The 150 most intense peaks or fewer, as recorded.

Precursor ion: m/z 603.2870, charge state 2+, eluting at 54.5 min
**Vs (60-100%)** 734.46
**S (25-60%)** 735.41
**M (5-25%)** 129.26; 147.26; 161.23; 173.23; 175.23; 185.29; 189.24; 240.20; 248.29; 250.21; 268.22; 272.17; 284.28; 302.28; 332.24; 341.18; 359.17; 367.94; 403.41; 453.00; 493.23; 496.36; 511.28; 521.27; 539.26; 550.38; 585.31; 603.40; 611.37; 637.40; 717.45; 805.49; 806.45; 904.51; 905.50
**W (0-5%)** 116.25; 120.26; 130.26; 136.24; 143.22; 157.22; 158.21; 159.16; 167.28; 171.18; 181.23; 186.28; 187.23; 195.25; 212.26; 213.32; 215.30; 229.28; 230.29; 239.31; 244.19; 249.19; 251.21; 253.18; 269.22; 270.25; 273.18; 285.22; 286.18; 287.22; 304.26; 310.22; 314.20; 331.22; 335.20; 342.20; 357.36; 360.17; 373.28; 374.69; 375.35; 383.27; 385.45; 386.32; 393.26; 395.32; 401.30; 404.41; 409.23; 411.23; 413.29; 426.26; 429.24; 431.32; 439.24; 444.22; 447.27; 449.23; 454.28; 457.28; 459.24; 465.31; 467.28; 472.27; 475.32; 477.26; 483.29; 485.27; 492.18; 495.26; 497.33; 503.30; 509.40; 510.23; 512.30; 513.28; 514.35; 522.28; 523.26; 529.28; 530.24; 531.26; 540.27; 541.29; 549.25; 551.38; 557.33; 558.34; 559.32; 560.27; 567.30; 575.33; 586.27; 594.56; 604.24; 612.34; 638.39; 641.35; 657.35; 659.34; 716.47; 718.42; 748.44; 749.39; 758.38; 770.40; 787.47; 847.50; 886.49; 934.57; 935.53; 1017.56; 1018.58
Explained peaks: y1+ at 175.23, y2+ at 304.26, y3+ at 403.41, y4+ at 550.38, y5+ at 637.40, y6+ at 734.46, y6++ at 367.94, y8+ at 934.57, b2+ at 272.17, b3+ at 359.17, b4+ at 472.27, y1-H2O+ at 157.22, y2-NH3+ at 287.22, y6-H2O+ at 716.47, y6-NH3+ at 717.45, b3-H2O+ at 341.18, b4-H2O+ at 454.28, a2+ at 244.19, a3+ at 331.22, a4+ at 444.22, b3+ isotope at 360.17, y3+ isotope at 404.41, y6-NH3+ isotope at 718.42, y6+ isotope at 735.41, y8+ isotope at 935.53
Putative peptide: [Gln->pyro-Glu]-QC[Carbamidomethyl]SLPSFVER
Certainty: very high, 99%
Mods: cyclisation to pyroglutamate on the N-terminus and carbamidomethylation on C2
Calculated mass: 1204.5547 Da
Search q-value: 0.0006
Source protein: Acetyl-CoA carboxylase, putative (Tb08.10K10.720, Q57YR7)
Position in protein: 937-946
Species: Trypanosoma brucei

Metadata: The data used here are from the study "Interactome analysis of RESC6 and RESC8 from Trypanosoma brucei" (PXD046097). In terms of species, the sample is from Trypanosoma brucei. Experimental condition: strain: procyclic form 29-13; material: mitochondrial extract; extract: streptavidin pulldown of biotinylated proteins; genotype: RESC8-TurboID, RESC14 RNAi. Digestion enzyme: trypsin. Precursors were fragmented using HCD; instrument: Orbitrap Fusion Lumos. Fragment tolerance: 0.5 m/z.